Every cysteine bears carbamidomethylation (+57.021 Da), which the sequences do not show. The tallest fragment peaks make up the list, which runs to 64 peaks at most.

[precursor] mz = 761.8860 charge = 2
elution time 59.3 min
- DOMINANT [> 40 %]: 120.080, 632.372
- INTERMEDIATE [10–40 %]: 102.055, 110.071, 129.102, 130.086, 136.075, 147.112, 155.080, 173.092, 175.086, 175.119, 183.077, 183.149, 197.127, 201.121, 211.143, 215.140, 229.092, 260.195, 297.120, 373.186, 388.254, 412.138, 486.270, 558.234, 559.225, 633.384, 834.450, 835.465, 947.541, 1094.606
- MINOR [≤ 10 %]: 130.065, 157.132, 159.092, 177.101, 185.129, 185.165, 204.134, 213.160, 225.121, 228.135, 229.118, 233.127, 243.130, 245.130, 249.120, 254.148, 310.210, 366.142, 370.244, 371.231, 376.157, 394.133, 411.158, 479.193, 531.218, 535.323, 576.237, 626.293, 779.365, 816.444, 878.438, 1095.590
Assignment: EANNFLW(ox)PFQLK, fairly confident, 90%
Theoretical neutral mass: 1521.7616 Da
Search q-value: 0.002
Observed mass: 1521.757 Da
Stretches of unproven order: E1-N4
Annotated peaks: 102.055 a1 | 120.080 imm(F) | 129.102 y1-18 | 130.086 y1-17 | 147.112 y1 | 159.092 imm(W) | 173.092 a2 | 183.077 b2-18 | 229.092 internal-NN | 245.130 internal-PF | 260.195 y2 | 297.120 b3-18 | 370.244 y3-18 | 371.231 y3-17 | 373.186 internal-PFQ | 376.157 internal-NNF | 388.254 y3 | 411.158 b4-18 | 486.270 internal-PFQL | 535.323 y4 | 558.234 b5-18 | 576.237 b5 | 632.372 y5 | 834.450 y6 | 947.541 y7 | 1094.606 y8

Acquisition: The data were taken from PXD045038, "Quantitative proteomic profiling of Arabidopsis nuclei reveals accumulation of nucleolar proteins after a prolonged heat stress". Species of origin: Arabidopsis thaliana. Experimental condition: strain: Col-0; material: seedling nuclei; time: 15-day-old seedlings; medium: MS medium with 1% sucrose; extract: nuclear protein extract. Enzyme used for proteolysis: trypsin. The experiment used Q Exactive Plus as its mass spectrometer.